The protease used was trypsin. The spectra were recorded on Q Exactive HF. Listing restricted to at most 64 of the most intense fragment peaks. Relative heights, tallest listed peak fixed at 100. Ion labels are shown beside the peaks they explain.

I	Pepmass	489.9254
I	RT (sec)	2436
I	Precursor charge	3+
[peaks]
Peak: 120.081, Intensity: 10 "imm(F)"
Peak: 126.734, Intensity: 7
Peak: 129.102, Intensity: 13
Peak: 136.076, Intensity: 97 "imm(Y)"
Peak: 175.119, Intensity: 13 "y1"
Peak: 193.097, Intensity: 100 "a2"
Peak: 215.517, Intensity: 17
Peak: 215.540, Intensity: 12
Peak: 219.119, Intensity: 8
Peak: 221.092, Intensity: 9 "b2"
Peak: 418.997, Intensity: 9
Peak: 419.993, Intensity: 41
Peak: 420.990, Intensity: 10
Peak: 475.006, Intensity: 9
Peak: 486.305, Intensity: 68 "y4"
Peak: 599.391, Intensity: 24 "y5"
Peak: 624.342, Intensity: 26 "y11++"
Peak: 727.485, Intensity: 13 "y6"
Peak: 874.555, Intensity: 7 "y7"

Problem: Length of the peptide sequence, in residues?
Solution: 13 amino acid residues.

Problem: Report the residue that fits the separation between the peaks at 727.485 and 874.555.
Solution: Gap of 147.070 observed, consistent with residue mass 147.068 for phenylalanine (F).

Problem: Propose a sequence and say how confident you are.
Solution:
- GYGSNDFKIPLTR, 0.99

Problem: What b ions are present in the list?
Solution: b2.

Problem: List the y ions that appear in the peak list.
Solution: y1, y4, y5, y6, y7 and y11.